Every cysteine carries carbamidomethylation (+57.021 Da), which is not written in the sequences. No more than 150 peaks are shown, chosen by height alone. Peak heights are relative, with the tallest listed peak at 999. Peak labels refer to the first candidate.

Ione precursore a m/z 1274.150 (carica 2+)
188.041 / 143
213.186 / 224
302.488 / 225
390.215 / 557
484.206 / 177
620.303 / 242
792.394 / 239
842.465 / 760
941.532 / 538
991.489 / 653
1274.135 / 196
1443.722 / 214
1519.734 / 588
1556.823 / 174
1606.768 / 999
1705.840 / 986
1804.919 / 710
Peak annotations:
390.215,y3
484.206,b5-H2O
620.303,y5
792.394,y7
842.465,b8
941.532,b9
991.489,y9
1443.722,b14
1519.734,y14
1556.823,b15
1606.768,y15
1705.840,y16
1804.919,y17
Peptide: IDDGTLKVVSGQTEIAQTATEGWK
Probability: 90%
Theoretical neutral mass: 2546.2864 Da; Share of listed intensity explained: 90%; Bond coverage: 9 of 23; Neutral mass: 2546.285 Da; Stretches of unproven order: I1-K7, G11-E14, A16-Q17, T18-A19, T20-E21, G22-K24

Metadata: The sample is from Microbacterium sp. Sample details: strain: HG3. Digested with trypsin. Instrument | Q Exactive HF.